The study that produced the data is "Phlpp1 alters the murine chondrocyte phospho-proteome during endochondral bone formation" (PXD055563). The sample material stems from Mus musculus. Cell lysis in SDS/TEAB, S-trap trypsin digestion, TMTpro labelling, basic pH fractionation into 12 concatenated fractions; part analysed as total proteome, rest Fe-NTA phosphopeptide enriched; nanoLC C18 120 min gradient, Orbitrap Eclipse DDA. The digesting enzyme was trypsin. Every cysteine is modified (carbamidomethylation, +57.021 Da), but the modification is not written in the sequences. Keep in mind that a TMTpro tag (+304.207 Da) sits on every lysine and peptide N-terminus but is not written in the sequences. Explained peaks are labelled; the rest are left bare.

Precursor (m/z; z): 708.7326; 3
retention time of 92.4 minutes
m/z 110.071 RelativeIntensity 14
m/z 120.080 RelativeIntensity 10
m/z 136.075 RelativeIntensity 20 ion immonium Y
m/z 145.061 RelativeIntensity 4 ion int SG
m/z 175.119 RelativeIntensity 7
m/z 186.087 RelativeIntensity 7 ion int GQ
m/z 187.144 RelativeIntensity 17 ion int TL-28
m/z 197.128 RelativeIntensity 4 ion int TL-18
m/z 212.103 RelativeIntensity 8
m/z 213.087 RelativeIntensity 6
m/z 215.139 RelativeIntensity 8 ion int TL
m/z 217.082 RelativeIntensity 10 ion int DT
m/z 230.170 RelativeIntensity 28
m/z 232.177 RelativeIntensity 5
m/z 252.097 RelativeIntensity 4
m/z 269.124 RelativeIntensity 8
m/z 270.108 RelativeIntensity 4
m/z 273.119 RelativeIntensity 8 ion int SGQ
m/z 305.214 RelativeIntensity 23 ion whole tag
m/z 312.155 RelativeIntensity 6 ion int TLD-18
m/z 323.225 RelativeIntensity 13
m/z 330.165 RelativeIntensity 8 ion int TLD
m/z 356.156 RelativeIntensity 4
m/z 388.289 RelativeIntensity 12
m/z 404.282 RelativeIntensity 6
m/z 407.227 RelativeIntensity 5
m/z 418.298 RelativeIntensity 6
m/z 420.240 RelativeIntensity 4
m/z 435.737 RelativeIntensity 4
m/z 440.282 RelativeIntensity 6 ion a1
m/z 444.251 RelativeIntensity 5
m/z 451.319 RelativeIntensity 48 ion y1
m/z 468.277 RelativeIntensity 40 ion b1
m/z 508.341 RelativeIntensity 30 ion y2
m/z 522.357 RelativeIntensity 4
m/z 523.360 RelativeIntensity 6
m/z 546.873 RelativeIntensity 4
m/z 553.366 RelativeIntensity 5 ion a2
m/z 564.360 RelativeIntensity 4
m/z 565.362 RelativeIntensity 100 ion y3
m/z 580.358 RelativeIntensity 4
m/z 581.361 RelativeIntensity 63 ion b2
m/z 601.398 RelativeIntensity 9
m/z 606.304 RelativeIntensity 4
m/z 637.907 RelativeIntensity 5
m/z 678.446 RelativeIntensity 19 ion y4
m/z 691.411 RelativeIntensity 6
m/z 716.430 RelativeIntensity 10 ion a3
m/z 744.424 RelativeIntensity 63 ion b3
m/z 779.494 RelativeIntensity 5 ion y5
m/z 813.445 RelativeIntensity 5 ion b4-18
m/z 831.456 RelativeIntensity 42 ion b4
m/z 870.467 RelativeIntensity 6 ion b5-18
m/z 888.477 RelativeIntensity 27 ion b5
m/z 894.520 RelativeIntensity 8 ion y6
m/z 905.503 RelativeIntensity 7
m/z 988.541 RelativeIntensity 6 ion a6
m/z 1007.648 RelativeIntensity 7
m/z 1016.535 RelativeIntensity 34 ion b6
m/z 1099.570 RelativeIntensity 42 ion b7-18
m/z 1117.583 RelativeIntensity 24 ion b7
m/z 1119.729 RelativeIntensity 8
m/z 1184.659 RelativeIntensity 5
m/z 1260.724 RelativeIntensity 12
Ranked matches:
1. YLYSGQTLDTLGGK | secure
Modifications: only the fixed ones | Chemical formula: C84[13C]14H156N18[15N]4O29 | Mass error: +0.0 ppm | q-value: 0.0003 | Species: Mus musculus | Precursor neutral mass: 2123.176 Da | Order not shown by the fragments: none